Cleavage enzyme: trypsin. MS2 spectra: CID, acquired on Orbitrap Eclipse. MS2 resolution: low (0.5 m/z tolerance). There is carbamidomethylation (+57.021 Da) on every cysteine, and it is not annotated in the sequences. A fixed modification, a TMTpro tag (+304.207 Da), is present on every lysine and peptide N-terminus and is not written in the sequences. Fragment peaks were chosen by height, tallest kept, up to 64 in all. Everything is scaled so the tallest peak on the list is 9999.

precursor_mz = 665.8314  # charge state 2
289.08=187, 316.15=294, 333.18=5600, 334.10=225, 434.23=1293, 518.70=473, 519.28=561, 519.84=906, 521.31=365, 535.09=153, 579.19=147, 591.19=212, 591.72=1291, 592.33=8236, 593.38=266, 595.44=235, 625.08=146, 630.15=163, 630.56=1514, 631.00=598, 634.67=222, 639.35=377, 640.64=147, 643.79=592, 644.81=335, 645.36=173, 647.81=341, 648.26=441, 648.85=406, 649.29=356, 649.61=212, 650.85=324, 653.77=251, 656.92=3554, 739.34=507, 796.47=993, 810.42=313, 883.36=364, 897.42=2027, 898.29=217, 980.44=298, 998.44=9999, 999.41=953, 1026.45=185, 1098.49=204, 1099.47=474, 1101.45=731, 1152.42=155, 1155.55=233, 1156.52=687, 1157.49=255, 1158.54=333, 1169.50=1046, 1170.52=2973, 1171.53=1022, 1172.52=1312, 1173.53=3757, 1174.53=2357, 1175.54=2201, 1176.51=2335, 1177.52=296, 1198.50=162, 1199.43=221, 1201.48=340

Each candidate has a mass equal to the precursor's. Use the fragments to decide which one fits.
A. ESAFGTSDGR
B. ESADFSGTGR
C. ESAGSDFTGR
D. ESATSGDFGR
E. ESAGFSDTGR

(E)

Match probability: 99%
Peak labels: 333.18 [y3 +TGR], 739.34 [y7], 810.42 [y8 +A], 897.42 [y9 +S], 434.23 [b1 +E], 521.31 [b2 +S], 592.33 [b3 +A], 796.47 [b5 +GF], 883.36 [b6 +S], 998.44 [b7 +D], 1099.47 [b8 +T], 1156.52 [b9 +G], 316.15 [y3-17], 980.44 [b7-18], 656.92 [precursor-18^2], 593.38 [b3+i], 898.29 [y9+i], 999.41 [b7+i], 1157.49 [b9+i]